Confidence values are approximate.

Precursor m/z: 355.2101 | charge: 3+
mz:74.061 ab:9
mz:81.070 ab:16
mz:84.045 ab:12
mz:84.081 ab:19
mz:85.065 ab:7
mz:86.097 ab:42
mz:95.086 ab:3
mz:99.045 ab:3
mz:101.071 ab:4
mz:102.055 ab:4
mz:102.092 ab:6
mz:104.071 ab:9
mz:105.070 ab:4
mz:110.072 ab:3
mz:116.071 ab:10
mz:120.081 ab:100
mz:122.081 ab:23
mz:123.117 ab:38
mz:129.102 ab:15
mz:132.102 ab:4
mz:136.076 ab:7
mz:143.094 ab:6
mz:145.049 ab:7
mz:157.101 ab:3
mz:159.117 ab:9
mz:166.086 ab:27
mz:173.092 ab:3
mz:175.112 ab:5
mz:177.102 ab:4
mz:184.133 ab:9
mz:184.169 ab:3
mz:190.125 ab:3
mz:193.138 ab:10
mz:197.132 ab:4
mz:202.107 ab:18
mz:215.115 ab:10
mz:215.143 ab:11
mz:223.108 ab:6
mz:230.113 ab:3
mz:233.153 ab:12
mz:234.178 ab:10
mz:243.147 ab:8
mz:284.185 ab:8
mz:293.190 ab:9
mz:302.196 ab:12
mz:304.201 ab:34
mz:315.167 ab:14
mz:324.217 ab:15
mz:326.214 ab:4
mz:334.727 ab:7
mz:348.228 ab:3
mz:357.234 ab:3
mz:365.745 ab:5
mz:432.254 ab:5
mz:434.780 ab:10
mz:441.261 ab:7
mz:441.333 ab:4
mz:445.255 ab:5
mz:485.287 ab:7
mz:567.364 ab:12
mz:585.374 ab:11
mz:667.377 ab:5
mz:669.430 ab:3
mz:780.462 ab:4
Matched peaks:
y1 +F	166.086
y2 +G	223.108
b6²⁺	357.234
b6-H2O²⁺	348.228
b8-NH3²⁺	441.261
immonium T	74.061
immonium E-H2O	84.045
immonium K-NH3	84.081
immonium L/I	86.097
immonium Q	101.071
immonium E	102.055
immonium F	120.081
Sequence: KEKLLTQGF
Confidence in the match: 0.85
Other possibilities: none found
Calculated monoisotopic mass: 1062.6073 Da | Bond coverage: 3 of 8

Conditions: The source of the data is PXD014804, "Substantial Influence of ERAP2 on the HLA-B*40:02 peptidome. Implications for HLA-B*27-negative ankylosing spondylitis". The sample material stems from Homo sapiens. Experimental condition: strain: HMy2.C1R transfected with HLA-B*40:02; material: B lymphoblastoid cells; extract: HLA class I-bound peptides (W6/32 immunoaffinity, acid elution). Digestion: none; peptides measured without protease treatment. Spectra were acquired by HCD fragmentation; the instrument was Q Exactive.